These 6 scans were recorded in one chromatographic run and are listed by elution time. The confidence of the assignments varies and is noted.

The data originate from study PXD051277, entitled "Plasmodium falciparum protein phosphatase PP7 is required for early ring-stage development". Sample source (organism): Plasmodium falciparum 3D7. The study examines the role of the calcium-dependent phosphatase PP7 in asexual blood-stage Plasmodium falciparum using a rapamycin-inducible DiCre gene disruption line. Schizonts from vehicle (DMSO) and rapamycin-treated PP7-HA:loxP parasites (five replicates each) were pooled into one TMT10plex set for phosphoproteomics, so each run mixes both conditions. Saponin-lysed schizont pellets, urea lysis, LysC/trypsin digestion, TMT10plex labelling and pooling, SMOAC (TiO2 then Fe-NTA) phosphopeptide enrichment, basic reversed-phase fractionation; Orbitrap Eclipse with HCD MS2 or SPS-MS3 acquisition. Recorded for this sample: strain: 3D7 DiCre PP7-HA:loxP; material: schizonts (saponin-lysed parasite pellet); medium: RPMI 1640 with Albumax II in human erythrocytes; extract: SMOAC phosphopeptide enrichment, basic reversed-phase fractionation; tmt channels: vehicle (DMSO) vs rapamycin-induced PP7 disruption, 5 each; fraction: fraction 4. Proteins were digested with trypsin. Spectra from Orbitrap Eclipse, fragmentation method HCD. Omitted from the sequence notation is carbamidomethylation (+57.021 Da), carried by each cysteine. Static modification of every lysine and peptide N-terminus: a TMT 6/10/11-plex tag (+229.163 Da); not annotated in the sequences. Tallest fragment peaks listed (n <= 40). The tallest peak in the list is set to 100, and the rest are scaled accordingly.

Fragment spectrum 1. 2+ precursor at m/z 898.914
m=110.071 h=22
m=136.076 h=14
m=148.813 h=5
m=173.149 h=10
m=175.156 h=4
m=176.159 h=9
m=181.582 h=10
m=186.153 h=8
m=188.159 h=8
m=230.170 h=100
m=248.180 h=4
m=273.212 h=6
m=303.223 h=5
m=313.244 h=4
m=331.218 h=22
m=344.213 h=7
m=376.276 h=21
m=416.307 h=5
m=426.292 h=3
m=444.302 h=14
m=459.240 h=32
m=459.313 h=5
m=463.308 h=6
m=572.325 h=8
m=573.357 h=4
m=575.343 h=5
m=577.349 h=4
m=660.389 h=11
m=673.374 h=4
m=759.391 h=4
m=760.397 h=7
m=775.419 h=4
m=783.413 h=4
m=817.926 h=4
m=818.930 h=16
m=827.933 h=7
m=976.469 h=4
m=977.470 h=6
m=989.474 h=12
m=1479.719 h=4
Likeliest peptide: TIMS[Phospho]DTDM[Oxidation]NSK
Match confidence: 0.70
Also possible: TIMSDT[Phospho]DM[Oxidation]NSK (0.25)
The site of the modification is ambiguous.
Organism: Plasmodium falciparum
Precursor neutral mass: 1795.813 Da
Assignments (first sequence): cleaved tag = 230.170, a1 = 303.223, b1 = 331.218, y1 = 376.276, a2 = 416.307, b2-H2O = 426.292, b2 = 444.302, y2 = 463.308, b3 = 575.343, y3 = 577.349, y4-CH4SO = 660.389, b5-H3PO4 = 759.391, y5-CH4SO = 775.419

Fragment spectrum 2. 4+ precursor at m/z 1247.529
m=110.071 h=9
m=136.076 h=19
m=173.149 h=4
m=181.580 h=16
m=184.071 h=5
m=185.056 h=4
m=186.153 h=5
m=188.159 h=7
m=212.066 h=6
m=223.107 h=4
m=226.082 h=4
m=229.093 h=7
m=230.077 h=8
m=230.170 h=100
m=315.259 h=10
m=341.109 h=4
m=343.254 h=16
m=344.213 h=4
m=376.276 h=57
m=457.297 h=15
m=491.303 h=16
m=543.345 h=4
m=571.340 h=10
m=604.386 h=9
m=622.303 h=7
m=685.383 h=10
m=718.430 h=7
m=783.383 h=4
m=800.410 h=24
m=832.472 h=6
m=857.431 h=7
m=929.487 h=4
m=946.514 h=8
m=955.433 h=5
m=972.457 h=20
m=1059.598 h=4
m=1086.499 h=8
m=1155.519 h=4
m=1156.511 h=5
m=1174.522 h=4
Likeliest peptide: LNNNDGDNS[Phospho]YDNENDM[Oxidation]INNDYNERHSGNNSYINNNLDK
Match confidence: 0.30
Also possible: LNNNDGDNSYDNENDM[Oxidation]INNDYNERHS[Phospho]GNNSYINNNLDK (0.25); LNNNDGDNSYDNENDM[Oxidation]INNDYNERHSGNNS[Phospho]YINNNLDK (0.25); LNNNDGDNSYDNENDM[Oxidation]INNDY[Phospho]NERHSGNNSYINNNLDK (0.05); other (0.15)
The site of the modification is ambiguous.
Organism: Plasmodium falciparum
Precursor neutral mass: 4986.087 Da
Assignments (first sequence): Imm-H = 110.071, Imm-Y = 136.076, NN internal = 229.093, ND internal = 230.077, cleaved tag = 230.170, a1 = 315.259, b1 = 343.254, y1 = 376.276, b2 = 457.297, y2 = 491.303, a3 = 543.345, b3 = 571.340, y3 = 604.386, b4 = 685.383, y4 = 718.430, b5-NH3 = 783.383, b5 = 800.410, y5 = 832.472, b6 = 857.431, y6-NH3 = 929.487, y6 = 946.514, b7-NH3 = 955.433, b7 = 972.457, y7 = 1059.598, b8 = 1086.499, b9-H3PO4 = 1155.519

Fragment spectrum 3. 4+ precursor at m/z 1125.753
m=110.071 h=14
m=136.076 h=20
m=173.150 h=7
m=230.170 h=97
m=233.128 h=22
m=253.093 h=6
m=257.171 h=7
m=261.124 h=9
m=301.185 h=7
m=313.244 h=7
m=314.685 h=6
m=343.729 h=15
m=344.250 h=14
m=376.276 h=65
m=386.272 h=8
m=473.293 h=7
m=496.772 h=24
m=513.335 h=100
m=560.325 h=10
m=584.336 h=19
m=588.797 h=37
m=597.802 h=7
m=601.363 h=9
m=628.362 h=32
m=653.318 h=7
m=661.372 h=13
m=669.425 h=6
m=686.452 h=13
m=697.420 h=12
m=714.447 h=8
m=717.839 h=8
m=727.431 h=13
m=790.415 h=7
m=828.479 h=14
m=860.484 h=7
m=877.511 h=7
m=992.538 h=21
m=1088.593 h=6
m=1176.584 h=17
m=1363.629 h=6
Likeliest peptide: RTNIYDS[Phospho]DEESESSEETS[Phospho]KDPYSSGPYTVDHK
Match confidence: 0.20
Also possible: RTNIYDS[Phospho]DEESESS[Phospho]EETSKDPYSSGPYTVDHK (0.20); RTNIYDS[Phospho]DEESES[Phospho]SEETSKDPYSSGPYTVDHK (0.15); RTNIYDS[Phospho]DEES[Phospho]ESSEETSKDPYSSGPYTVDHK (0.10); other (0.35)
The site of the modification is ambiguous.
Precursor neutral mass: 4498.983 Da
Assignments (first sequence): Imm-H = 110.071, Imm-Y = 136.076, cleaved tag = 230.170, PY-CO internal = 233.128, DH internal = 253.093, y2 2+ = 257.171, PY internal = 261.124, b3 2+ = 301.185, y3 2+ = 314.685, y1 = 376.276, b1 = 386.272, KD internal = 473.293, b6 2+ = 496.772, y2 = 513.335, b3-NH3 = 584.336, b8-H3PO4 2+ = 588.797, b3 = 601.363, y3 = 628.362, b9-H3PO4 2+ = 653.318, a4 = 686.452, b4-NH3 = 697.420, b4 = 714.447, b10-H3PO4 2+ = 717.839, y4 = 727.431, y5 = 828.479, b5-NH3 = 860.484, b5 = 877.511, b6 = 992.538, y7 = 1088.593, b8-H3PO4 = 1176.584

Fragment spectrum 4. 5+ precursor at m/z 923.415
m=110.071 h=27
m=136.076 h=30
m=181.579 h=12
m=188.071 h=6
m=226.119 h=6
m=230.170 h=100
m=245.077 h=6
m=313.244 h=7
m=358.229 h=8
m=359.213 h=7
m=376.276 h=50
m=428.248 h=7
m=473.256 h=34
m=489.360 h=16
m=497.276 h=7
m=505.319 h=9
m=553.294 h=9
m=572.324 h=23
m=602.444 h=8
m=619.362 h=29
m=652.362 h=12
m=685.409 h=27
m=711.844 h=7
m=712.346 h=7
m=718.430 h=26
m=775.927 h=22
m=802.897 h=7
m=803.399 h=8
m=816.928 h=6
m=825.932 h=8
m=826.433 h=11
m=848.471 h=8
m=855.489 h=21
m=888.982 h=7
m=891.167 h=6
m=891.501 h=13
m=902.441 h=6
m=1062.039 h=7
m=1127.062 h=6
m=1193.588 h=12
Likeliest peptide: QDVLYETDKPQTMDEAS[Phospho]YEET[Phospho]VDEDAHHVNEK
Match confidence: 0.45
Also possible: QDVLYETDKPQTMDEASY[Phospho]EET[Phospho]VDEDAHHVNEK (0.25); QDVLYETDKPQTMDEAS[Phospho]Y[Phospho]EETVDEDAHHVNEK (0.10); QDVLYETDKPQT[Phospho]MDEASYEET[Phospho]VDEDAHHVNEK (0.05); other (0.15)
The site of the modification is ambiguous.
Organism: Plasmodium falciparum
Precursor neutral mass: 4612.039 Da
Assignments (first sequence): Imm-H = 110.071, Imm-Y = 136.076, PQ internal = 226.119, cleaved tag = 230.170, DE internal = 245.077, b1 = 358.229, y1 = 376.276, y5 2+ = 428.248, b2 = 473.256, y2 = 505.319, b3 = 572.324, y3 = 619.362, b4 = 685.409, y10 2+ = 711.844, y10 2+ isotope = 712.346, y4 = 718.430, b9 2+ = 775.927, y12-H3PO4 2+ = 802.897, y12-H3PO4 2+ isotope = 803.399, b5 = 848.471, y5 = 855.489, b14 2+ = 1062.039, b8 = 1193.588

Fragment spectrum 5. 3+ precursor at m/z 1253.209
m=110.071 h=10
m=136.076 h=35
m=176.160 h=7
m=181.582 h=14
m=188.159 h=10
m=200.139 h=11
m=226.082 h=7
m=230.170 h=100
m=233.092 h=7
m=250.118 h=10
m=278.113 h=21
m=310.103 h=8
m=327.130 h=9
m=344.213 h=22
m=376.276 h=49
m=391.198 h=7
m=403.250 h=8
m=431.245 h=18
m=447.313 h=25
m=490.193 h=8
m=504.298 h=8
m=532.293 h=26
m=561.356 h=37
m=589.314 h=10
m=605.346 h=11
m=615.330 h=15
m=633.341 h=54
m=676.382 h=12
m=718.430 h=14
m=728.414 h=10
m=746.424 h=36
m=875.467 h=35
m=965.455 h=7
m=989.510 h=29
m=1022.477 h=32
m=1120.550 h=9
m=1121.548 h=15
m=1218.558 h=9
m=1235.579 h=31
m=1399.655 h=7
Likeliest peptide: NSTTIENMDM[Oxidation]YS[Phospho]QEYNIYNVGCEDNAK
Match confidence: 0.45
Also possible: NSTTIENMDM[Oxidation]Y[Phospho]SQEYNIYNVGCEDNAK (0.30); NSTTIENMDM[Oxidation]YSQEY[Phospho]NIYNVGCEDNAK (0.15); NSTTIENMDM[Oxidation]YSQEYNIY[Phospho]NVGCEDNAK (0.10)
The site of the modification is ambiguous.
Organism: Plasmodium falciparum
Precursor neutral mass: 3756.605 Da
Assignments (first sequence): Imm-Y = 136.076, cleaved tag = 230.170, YN-CO internal = 250.118, YN internal = 278.113, b1 = 344.213, y1 = 376.276, YNI internal = 391.198, a2 = 403.250, b2 = 431.245, y2 = 447.313, a3 = 504.298, b3 = 532.293, y3 = 561.356, a4 = 605.346, b4-H2O = 615.330, b4 = 633.341, y4 = 676.382, a5 = 718.430, b5-H2O = 728.414, b5 = 746.424, b6 = 875.467, y6 = 965.455, b7 = 989.510, y7 = 1022.477, b8 = 1120.550, y8 = 1121.548, b9-NH3 = 1218.558, b9 = 1235.579

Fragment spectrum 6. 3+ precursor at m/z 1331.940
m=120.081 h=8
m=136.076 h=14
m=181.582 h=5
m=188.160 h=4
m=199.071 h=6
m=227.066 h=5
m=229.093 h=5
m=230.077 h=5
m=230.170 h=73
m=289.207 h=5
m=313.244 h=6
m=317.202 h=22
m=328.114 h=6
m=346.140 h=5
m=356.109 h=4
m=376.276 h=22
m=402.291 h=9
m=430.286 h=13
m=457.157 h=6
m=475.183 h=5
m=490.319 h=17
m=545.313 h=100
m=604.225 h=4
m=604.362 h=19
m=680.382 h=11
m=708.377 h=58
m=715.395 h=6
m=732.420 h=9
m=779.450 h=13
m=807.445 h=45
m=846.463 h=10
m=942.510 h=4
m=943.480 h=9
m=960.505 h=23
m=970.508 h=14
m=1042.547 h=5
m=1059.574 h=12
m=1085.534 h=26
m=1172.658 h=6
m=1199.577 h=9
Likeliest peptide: SIDYVYDNTS[Phospho]NDNNYFTDEELLVNNQNNK
Match confidence: 0.40
Also possible: SIDYVYDNT[Phospho]SNDNNYFTDEELLVNNQNNK (0.30); SIDYVYDNTSNDNNYFT[Phospho]DEELLVNNQNNK (0.15); SIDYVYDNTSNDNNY[Phospho]FTDEELLVNNQNNK (0.10)
The site of the modification is ambiguous.
Organism: Plasmodium falciparum
Precursor neutral mass: 3992.798 Da
Assignments (first sequence): Imm-F = 120.081, Imm-Y = 136.076, NN internal = 229.093, DN internal = 230.077, cleaved tag = 230.170, a1 = 289.207, b1 = 317.202, y1 = 376.276, a2 = 402.291, b2 = 430.286, y2 = 490.319, b3 = 545.313, y3 = 604.362, a4 = 680.382, b4 = 708.377, y4-NH3 = 715.395, y4 = 732.420, a5 = 779.450, b5 = 807.445, y5 = 846.463, a6 = 942.510, y6-NH3 = 943.480, y6 = 960.505, b6 = 970.508, y7-NH3 = 1042.547, y7 = 1059.574, b7 = 1085.534, y8 = 1172.658, b8 = 1199.577